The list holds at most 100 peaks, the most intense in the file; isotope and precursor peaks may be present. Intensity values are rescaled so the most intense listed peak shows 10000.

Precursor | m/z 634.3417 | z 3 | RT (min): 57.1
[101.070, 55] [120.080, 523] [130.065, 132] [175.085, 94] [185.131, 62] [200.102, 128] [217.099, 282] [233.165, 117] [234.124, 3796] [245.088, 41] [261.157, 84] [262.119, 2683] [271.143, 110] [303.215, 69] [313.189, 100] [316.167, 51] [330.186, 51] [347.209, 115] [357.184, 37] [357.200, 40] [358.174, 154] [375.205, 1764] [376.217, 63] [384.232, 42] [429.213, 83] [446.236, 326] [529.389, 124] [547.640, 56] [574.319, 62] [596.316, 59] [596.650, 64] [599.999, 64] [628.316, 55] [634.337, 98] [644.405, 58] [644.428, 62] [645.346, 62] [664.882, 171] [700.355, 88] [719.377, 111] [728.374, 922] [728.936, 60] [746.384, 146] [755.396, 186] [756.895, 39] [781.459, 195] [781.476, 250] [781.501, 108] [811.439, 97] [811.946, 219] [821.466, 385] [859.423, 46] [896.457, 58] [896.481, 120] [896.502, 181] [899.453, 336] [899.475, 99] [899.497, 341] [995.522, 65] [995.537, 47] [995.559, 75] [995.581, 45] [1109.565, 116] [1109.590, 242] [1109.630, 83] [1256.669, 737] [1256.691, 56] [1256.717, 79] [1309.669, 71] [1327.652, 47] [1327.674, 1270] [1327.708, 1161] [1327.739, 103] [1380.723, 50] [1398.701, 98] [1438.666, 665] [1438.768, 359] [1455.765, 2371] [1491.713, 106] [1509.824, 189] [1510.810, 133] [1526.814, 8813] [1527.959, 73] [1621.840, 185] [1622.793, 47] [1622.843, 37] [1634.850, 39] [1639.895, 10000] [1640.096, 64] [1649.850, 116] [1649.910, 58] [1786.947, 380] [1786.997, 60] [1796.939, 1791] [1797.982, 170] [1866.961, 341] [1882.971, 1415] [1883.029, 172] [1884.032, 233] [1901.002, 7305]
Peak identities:
  101.07 imm Q
  120.08 imm F
  200.10 internal AQ
  234.12 a2
  245.09 b2-NH3
  262.12 b2
  271.14 internal AQA
  303.22 y2
  313.19 internal LAQ
  347.21 a3
  358.17 b3-NH3
  375.21 b3
  429.21 b4-NH3
  446.24 b4
  529.39 y4
  628.32 b6-NH3
  634.34 precursor+++
  644.41 y5
  645.35 b6
  719.38 y12-H2O++
  755.40 y13-NH3++
  781.48 y6
  811.44 y14-H2O++
  811.95 y14-NH3++
  896.50 y7
  995.56 y8
  1109.59 y9
  1256.67 y10
  1327.71 y11
  1438.77 y12-NH3
  1455.77 y12
  1526.81 y13
  1639.90 y14
  1786.95 y15
  1901.00 precursor
Best match: NFLAQAFNVDHDIIRK
Confidence: 99%
Chemical formula: C86H133N25O24
Calculated mass: 1899.9955 Da
Bonds covered: 13 of 15
Neutral mass: 1900.003 Da
Stretches of unproven order: R15-K16

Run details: The sample is from Gossypium hirsutum. Sample conditions: material: cottonseed meal protein isolate; treatment: gossypol removal (phosphoric acid in ethanol). Proteins were proteolysed with trypsin. The measurements were made on TripleTOF 6600.